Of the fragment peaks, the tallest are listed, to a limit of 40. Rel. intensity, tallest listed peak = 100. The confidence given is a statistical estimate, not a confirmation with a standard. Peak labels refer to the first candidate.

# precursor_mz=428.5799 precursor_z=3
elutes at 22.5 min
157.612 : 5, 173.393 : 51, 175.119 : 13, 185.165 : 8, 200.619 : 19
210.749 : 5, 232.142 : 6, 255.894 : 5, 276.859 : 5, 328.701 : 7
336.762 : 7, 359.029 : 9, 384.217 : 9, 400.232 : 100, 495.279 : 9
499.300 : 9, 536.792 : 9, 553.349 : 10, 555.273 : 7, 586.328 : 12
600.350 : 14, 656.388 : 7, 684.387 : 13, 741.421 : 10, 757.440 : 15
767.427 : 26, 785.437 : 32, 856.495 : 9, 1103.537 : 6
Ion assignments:
mz,ion
175.119,y1 +R
400.232,y3 +PQ
200.619,y3++
499.300,y4 +V
600.350,y5 +T
553.349,b5
684.387,b6 +M
785.437,b7 +T
767.427,b7-H2O
384.217,b7-H2O++
185.165,a2
656.388,a6
757.440,a7
Best hit: LVRPSMTVPQR
How sure: 99%
Modified residues: none | Calculated mass: 1282.7180 Da | Mass error: -0.1 ppm | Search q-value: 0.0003 | Organism: Ferrimicrobium acidiphilum

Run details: The sample comes from Ferrimicrobium acidiphilum DSM 19497. The sample: run type: fraction series; strain: DSM 19497; material: cells; fraction: basic reverse phase fraction 10. The protein sample was treated with trypsin for digestion. The spectra come from Orbitrap Fusion, and fragmentation was by HCD.